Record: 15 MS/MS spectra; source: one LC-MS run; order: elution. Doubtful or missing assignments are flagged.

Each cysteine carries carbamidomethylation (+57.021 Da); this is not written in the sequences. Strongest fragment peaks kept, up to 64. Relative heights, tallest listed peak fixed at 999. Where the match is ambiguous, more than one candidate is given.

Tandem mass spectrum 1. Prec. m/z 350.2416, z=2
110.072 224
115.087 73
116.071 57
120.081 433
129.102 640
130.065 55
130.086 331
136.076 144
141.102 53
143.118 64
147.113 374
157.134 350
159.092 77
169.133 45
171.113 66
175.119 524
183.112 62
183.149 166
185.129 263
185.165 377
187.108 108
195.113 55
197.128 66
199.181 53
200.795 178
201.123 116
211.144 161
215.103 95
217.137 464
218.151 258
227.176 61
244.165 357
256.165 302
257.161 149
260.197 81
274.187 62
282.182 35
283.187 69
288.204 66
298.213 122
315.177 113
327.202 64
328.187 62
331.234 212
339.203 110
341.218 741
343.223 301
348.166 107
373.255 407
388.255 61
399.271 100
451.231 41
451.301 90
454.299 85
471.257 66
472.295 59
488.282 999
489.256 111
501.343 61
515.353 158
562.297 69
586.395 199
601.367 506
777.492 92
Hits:
* LAAIIAK | very likely, 95%
* LAALIAK | long shot, 5%
Molecular formula: C33H62N8O8
Mass error: -0.6 ppm
Peak labels for the first candidate: 129.102 -> y(1)-H2O, 130.086 -> y(1)-NH3, 147.113 -> y(1), 157.134 -> a(2), 185.129 -> b(2), 201.123 -> y(2)-NH3, 218.151 -> y(2), 256.165 -> b(3), 298.213 -> int. AII, 331.234 -> y(3), 515.353 -> y(5), 586.395 -> y(6)

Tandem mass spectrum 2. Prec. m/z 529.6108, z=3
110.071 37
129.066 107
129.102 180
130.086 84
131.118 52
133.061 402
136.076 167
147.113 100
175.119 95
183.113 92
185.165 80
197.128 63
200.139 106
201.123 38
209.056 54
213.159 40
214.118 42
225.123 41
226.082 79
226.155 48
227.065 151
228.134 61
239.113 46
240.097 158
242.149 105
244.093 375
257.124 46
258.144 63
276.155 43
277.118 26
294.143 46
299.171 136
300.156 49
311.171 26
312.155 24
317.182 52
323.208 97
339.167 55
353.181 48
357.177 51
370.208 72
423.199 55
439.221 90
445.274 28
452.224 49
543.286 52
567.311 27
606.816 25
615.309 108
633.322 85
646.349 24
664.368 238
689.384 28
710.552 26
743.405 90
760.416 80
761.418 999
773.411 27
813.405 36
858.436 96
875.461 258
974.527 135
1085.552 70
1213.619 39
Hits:
* DQLQQVNPPKYEK | near certain, 99%
Molecular formula: C70H111N19O23
Mass error: +0.3 ppm
Peak labels: 129.102 -> y(1)-H2O, 130.086 -> y(1)-NH3, 136.076 -> imm(Y), 147.113 -> y(1), 200.139 -> int. QV-CO, 214.118 -> int. VN, 226.082 -> b(2)-H2O, 226.155 -> int. PK, 227.065 -> b(2)-NH3, 228.134 -> int. QV, 242.149 -> int. QL, 244.093 -> b(2), 257.124 -> int. QQ, 258.144 -> y(2)-H2O, 276.155 -> y(2), 311.171 -> int. VNP, 323.208 -> int. PPK, 339.167 -> b(3)-H2O, 357.177 -> b(3), 370.208 -> int. QLQ, 439.221 -> y(3), 543.286 -> y(9)-NH3²⁺, 567.311 -> y(4), 606.816 -> y(10)-H2O²⁺, 615.309 -> int. PPKYE, 646.349 -> y(5)-H2O, 664.368 -> y(5), 743.405 -> y(6)-H2O, 761.418 -> y(6), 858.436 -> y(7)-NH3, 875.461 -> y(7), 974.527 -> y(8), 1085.552 -> y(9)-NH3, 1213.619 -> y(10)-NH3

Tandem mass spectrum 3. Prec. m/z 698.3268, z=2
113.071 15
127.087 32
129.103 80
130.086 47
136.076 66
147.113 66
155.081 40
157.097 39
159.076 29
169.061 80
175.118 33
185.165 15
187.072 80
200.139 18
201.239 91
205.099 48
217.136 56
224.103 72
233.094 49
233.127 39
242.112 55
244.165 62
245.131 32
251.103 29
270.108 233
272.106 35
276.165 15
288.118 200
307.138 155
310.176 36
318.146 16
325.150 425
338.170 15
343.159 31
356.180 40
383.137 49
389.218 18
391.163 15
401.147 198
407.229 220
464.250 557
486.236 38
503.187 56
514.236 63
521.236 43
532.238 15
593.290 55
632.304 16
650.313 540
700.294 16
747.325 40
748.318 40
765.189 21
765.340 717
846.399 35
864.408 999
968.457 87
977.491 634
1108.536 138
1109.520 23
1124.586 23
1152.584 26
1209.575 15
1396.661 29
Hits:
* EGTMLVDGEGPYK | near certain, 99%
Molecular formula: C60H94N14O22S
Mass error: +0.2 ppm
Peak labels: 127.087 -> int. GP-CO, 129.103 -> y(1)-H2O, 130.086 -> y(1)-NH3, 136.076 -> imm(Y), 147.113 -> y(1), 155.081 -> int. GP, 159.076 -> a(2), 169.061 -> b(2)-H2O, 187.072 -> b(2), 205.099 -> int. TM-CO, 217.136 -> int. ML-CO, 233.094 -> int. TM, 245.131 -> int. ML, 270.108 -> b(3)-H2O, 288.118 -> b(3), 310.176 -> y(2), 318.146 -> int. GPY, 389.218 -> y(3)-H2O, 401.147 -> b(4)-H2O, 407.229 -> y(3), 464.250 -> y(4), 514.236 -> b(5)-H2O, 532.238 -> b(5), 593.290 -> y(5), 632.304 -> y(6)-H2O, 650.313 -> y(6), 747.325 -> y(7)-H2O, 748.318 -> y(7)-NH3, 765.340 -> y(7), 846.399 -> y(8)-H2O, 864.408 -> y(8), 977.491 -> y(9), 1108.536 -> y(10), 1209.575 -> y(11)

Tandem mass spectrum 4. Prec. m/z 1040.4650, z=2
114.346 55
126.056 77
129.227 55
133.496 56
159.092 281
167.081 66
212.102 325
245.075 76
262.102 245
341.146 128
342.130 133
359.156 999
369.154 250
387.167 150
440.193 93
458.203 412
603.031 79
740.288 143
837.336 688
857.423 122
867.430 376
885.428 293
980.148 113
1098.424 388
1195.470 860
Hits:
* EAWAIGKEPPPNDDSNPNE | very likely, 90%
Molecular formula: C89H130N24O34
Mass error: -1.3 ppm
Peak labels: 159.092 -> imm(W), 212.102 -> int. PN, 245.075 -> y(2)-NH3, 262.102 -> y(2), 341.146 -> y(3)-H2O, 342.130 -> y(3)-NH3, 359.156 -> y(3), 369.154 -> b(3)-H2O, 387.167 -> b(3), 440.193 -> b(4)-H2O, 458.203 -> b(4), 867.430 -> b(8)-H2O, 1098.424 -> y(10), 1195.470 -> y(11)

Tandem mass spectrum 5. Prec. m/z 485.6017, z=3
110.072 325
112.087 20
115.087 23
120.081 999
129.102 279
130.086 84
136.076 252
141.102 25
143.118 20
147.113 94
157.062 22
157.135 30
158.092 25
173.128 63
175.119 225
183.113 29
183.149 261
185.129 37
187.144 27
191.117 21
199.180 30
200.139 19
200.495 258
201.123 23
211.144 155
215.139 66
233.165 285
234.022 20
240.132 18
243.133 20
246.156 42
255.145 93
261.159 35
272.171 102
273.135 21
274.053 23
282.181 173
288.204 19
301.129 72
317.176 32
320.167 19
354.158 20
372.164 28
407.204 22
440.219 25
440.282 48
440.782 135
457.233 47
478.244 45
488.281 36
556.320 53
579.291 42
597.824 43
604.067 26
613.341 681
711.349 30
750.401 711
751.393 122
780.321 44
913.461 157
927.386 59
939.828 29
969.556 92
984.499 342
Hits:
* LFPIAYHGAVNPR | near certain, 99%
Molecular formula: C69H103N19O16
Mass error: +0.2 ppm
Peak labels: 110.072 -> imm(H), 112.087 -> imm(R-NH3), 120.081 -> imm(F), 136.076 -> imm(Y), 157.135 -> int. IA-CO, 158.092 -> y(1)-NH3, 175.119 -> y(1), 183.149 -> int. PI-CO, 185.129 -> int. IA, 211.144 -> int. PI, 233.165 -> a(2), 255.145 -> y(2)-NH3, 261.159 -> b(2), 272.171 -> y(2), 273.135 -> int. YH-CO, 282.181 -> int. PIA, 301.129 -> int. YH, 372.164 -> int. AYH, 457.233 -> y(8)²⁺, 556.320 -> y(5), 597.824 -> y(11)²⁺, 613.341 -> y(6), 750.401 -> y(7), 913.461 -> y(8), 984.499 -> y(9)

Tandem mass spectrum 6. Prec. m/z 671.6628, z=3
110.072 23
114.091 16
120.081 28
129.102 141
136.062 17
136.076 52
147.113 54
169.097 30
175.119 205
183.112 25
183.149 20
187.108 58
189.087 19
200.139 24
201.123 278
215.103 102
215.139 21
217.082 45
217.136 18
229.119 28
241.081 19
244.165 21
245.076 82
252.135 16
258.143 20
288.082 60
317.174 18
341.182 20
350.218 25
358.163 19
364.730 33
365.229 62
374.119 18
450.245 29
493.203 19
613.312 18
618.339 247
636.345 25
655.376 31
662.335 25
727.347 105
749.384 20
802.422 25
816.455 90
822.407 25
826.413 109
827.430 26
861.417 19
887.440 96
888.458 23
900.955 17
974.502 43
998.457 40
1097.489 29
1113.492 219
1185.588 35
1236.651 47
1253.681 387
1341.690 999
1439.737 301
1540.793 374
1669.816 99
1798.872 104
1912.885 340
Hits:
* VDEETGEPLRGPDGLCIR | very likely, 90%
Molecular formula: C83H137N25O31S
Mass error: +1.6 ppm
Peak labels: 175.119 -> y(1), 187.108 -> a(2), 215.103 -> b(2), 374.119 -> int. DEE, 618.339 -> y(5), 636.345 -> int. PLRGPD, 826.413 -> y(15)-H2O²⁺, 887.440 -> y(8), 1236.651 -> y(11)-NH3, 1253.681 -> y(11), 1439.737 -> y(13), 1540.793 -> y(14), 1669.816 -> y(15), 1798.872 -> y(16)

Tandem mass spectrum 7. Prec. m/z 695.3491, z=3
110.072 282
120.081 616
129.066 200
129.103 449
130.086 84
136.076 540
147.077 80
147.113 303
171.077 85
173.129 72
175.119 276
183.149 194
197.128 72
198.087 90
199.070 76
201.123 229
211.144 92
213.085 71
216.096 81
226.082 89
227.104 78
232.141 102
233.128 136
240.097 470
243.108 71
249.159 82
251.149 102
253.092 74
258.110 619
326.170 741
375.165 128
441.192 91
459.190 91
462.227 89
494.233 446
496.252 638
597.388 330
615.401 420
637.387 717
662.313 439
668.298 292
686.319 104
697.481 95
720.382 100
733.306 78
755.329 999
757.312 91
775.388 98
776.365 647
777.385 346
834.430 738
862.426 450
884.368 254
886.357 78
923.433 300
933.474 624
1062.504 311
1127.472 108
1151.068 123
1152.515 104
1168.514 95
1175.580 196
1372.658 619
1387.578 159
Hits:
* LHGGEPANFLDVGGGASTSAVK | very likely, 90%
Molecular formula: C90H142N26O31
Mass error: -3.8 ppm
Peak labels: 110.072 -> imm(H), 120.081 -> imm(F), 129.103 -> y(1)-H2O, 130.086 -> y(1)-NH3, 147.113 -> y(1), 198.087 -> int. GAS-H2O, 216.096 -> int. GAS, 243.108 -> int. GGGA, 251.149 -> b(2), 462.227 -> b(9)²⁺, 494.233 -> b(5), 662.313 -> b(7), 720.382 -> y(8), 776.365 -> b(8), 834.430 -> y(10), 923.433 -> b(9)

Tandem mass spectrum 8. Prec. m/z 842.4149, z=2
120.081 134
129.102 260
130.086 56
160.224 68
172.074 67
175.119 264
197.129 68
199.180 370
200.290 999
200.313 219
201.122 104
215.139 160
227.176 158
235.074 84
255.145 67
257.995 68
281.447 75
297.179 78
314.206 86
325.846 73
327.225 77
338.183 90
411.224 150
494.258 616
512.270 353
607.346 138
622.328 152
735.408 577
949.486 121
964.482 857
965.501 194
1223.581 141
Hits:
* IISM[Oxidation]QMGGDLGQVYR | very likely, 95%
Molecular formula: C71H118N20O23S2
Mass error: +1.9 ppm
Peak labels: 175.119 -> y(1), 199.180 -> a(2), 227.176 -> b(2), 314.206 -> b(3), 338.183 -> y(2), 622.328 -> y(5), 735.408 -> y(6), 964.482 -> y(9), 1223.581 -> y(11)

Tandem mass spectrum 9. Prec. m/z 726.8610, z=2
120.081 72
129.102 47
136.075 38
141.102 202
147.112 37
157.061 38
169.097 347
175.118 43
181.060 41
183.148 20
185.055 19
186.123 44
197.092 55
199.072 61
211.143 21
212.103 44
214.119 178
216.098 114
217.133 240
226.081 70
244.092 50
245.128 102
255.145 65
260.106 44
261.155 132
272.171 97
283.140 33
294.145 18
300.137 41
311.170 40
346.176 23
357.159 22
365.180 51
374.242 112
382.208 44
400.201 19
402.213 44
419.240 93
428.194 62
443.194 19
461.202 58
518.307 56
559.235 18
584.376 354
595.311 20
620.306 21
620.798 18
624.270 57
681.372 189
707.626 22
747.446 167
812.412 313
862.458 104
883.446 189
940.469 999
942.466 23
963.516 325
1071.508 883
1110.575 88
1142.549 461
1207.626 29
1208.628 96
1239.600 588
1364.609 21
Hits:
* VNPAMGAMYVFPR | near certain, 99%
Molecular formula: C66H101N17O16S2
Mass error: +1.4 ppm
Peak labels: 120.081 -> imm(F), 136.075 -> imm(Y), 141.102 -> int. PA-CO, 169.097 -> int. PA, 175.118 -> y(1), 186.123 -> a(2), 197.092 -> b(2)-NH3, 212.103 -> int. NP, 214.119 -> b(2), 217.133 -> int. FP-CO, 245.128 -> int. FP, 255.145 -> y(2)-NH3, 260.106 -> int. AMG, 272.171 -> y(2), 283.140 -> int. NPA, 294.145 -> b(3)-NH3, 300.137 -> int. PAM, 311.170 -> b(3), 357.159 -> int. PAMG, 365.180 -> b(4)-NH3, 382.208 -> b(4), 402.213 -> y(3)-NH3, 419.240 -> y(3), 428.194 -> int. PAMGA, 518.307 -> y(4), 559.235 -> int. PAMGAM, 620.306 -> y(11)²⁺, 681.372 -> y(5), 812.412 -> y(6), 883.446 -> y(7), 940.469 -> y(8), 1071.508 -> y(9), 1142.549 -> y(10), 1239.600 -> y(11)

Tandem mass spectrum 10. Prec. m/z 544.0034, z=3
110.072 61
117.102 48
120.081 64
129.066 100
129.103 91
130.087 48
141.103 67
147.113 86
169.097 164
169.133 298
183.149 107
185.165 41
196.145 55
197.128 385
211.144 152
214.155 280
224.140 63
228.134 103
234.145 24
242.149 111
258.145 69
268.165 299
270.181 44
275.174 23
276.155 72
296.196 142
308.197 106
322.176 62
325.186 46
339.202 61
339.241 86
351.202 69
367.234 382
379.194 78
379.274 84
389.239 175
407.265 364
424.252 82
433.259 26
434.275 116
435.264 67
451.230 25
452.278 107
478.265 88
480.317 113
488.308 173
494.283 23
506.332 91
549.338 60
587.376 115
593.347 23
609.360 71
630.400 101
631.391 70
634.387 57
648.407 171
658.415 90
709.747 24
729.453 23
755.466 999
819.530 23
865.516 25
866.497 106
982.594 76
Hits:
* QIPLPVVQPAVVIEK | near certain, 99%
Molecular formula: C77H132N18O20
Mass error: +1.1 ppm
Peak labels: 129.103 -> y(1)-H2O, 130.087 -> y(1)-NH3, 141.103 -> int. PA-CO, 147.113 -> y(1), 169.097 -> int. PA, 169.133 -> int. PV-CO, 183.149 -> int. IP-CO, 197.128 -> int. PV, 211.144 -> int. IP, 214.155 -> a(2), 224.140 -> b(2)-H2O, 228.134 -> int. VQ, 242.149 -> b(2), 258.145 -> y(2)-H2O, 268.165 -> int. PAV, 270.181 -> int. AVV, 276.155 -> y(2), 296.196 -> int. PVV, 308.197 -> int. PLP, 322.176 -> b(3)-NH3, 325.186 -> int. VQP, 339.202 -> b(3), 367.234 -> int. PAVV, 389.239 -> y(3), 407.265 -> int. PLPV, 424.252 -> int. PVVQ, 433.259 -> y(8)-H2O²⁺, 434.275 -> b(4)-H2O, 435.264 -> b(4)-NH3, 480.317 -> int. PAVVI, 488.308 -> y(4), 506.332 -> int. PLPVV, 549.338 -> b(5), 587.376 -> y(5), 609.360 -> int. PAVVIE, 630.400 -> b(6)-H2O, 648.407 -> b(6), 658.415 -> y(6), 755.466 -> y(7), 865.516 -> y(8)-H2O, 866.497 -> y(8)-NH3, 982.594 -> y(9)

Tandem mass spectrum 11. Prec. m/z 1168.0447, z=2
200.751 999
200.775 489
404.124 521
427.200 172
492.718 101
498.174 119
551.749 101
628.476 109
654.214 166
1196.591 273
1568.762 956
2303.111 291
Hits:
* SYCQDIPGAFPYPIIADHDR | toss-up, 60%
Peak labels: 404.124 -> int. CQD, 427.200 -> y(3), 654.214 -> b(5), 1196.591 -> y(10), 1568.762 -> y(14)

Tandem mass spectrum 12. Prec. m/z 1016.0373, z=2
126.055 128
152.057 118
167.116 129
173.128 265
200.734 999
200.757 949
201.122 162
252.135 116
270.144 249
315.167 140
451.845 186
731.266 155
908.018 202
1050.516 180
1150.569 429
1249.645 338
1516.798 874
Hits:
* VTSINPGLVTTNMTNDLIK | toss-up, 60%
Peak labels: 173.128 -> a(2), 201.122 -> b(2), 270.144 -> b(3)-H2O, 315.167 -> int. SIN, 1150.569 -> y(10), 1249.645 -> y(11), 1516.798 -> y(14)

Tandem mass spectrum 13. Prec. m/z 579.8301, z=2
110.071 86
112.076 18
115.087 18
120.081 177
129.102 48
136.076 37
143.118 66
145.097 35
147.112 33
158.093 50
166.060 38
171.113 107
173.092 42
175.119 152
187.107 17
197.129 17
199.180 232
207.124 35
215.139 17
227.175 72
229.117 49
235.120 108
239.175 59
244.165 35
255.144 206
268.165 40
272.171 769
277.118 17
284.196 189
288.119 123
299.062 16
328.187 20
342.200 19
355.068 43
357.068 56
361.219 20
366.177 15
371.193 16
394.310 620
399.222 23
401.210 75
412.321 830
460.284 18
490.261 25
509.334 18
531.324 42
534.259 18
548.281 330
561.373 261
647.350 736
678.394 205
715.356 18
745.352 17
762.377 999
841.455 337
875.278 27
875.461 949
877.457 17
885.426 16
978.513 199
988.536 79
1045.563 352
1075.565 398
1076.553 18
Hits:
* LGILDVFEPR | near certain, 99%
Molecular formula: C54H87N13O15
Mass error: +1.0 ppm
Peak labels: 120.081 -> imm(F), 143.118 -> a(2), 158.093 -> y(1)-NH3, 171.113 -> b(2), 175.119 -> y(1), 199.180 -> int. IL-CO, 227.175 -> int. IL, 229.117 -> int. LD, 255.144 -> y(2)-NH3, 272.171 -> y(2), 277.118 -> int. FE, 284.196 -> b(3), 328.187 -> int. LDV, 342.200 -> int. ILD, 399.222 -> int. GILD, 401.210 -> y(3), 548.281 -> y(4), 647.350 -> y(5), 745.352 -> y(6)-NH3, 762.377 -> y(6), 875.461 -> y(7), 988.536 -> y(8), 1045.563 -> y(9)

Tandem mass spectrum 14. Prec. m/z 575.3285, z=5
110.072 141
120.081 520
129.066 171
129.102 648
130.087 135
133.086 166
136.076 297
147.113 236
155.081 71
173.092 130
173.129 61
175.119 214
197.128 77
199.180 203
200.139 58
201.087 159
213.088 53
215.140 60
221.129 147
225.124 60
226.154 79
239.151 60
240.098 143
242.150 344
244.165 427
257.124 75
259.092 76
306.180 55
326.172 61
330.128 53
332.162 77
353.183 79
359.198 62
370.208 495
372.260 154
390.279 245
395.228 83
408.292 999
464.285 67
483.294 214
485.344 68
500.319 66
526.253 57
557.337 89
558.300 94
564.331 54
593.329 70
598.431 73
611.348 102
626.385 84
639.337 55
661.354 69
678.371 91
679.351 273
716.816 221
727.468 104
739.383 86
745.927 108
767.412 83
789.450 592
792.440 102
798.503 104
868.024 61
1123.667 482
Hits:
* LQQLQQAAEELIQQKPDLAEIIKPK | near certain, 99%
Molecular formula: C128H218N34O40
Mass error: -0.3 ppm
Peak labels: 129.102 -> y(1)-H2O, 130.087 -> y(1)-NH3, 147.113 -> y(1), 225.124 -> b(2)-NH3, 226.154 -> y(2)-H2O, 242.150 -> b(2), 244.165 -> y(2), 326.172 -> int. PDL, 330.128 -> int. AEE, 353.183 -> b(3)-NH3, 370.208 -> b(3), 372.260 -> y(3), 483.294 -> b(4), 485.344 -> y(4), 526.253 -> int. PDLAE, 598.431 -> y(5), 611.348 -> b(5), 626.385 -> y(11)²⁺, 639.337 -> int. PDLAEI, 727.468 -> y(6), 745.927 -> y(13)-NH3²⁺, 792.440 -> b(7)-H2O, 798.503 -> y(7), 1123.667 -> y(10)

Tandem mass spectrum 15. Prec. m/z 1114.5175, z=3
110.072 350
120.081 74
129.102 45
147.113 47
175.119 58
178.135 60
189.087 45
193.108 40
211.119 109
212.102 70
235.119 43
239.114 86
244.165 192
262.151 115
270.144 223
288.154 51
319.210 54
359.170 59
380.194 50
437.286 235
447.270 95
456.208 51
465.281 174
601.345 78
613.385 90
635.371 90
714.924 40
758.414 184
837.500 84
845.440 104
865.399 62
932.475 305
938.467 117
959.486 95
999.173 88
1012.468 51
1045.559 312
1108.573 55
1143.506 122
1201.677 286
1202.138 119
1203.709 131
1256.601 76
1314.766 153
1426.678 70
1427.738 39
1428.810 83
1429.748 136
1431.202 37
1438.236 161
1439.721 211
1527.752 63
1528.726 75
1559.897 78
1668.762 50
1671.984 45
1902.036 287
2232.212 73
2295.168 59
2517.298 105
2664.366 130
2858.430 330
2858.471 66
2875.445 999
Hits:
* STVANFQCTDIDDPLHTGLIMFSSGTTGMPK | very likely, 90%
Molecular formula: C143H225N37O49S3
Mass error: -3.2 ppm
Peak labels: 110.072 -> imm(H), 120.081 -> imm(F), 129.102 -> y(1)-H2O, 147.113 -> y(1), 189.087 -> b(2), 244.165 -> y(2), 270.144 -> b(3)-H2O, 288.154 -> b(3), 456.208 -> b(5)-NH3, 865.399 -> y(9), 1012.468 -> y(10), 1143.506 -> y(11), 1256.601 -> y(12), 1426.678 -> y(26)-NH3²⁺, 1527.752 -> y(15)

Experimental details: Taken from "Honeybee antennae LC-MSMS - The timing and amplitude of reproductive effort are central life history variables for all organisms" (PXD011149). Organism(s): Apis mellifera. Cleavage enzyme: trypsin. Tandem mass spectra were obtained on Q Exactive.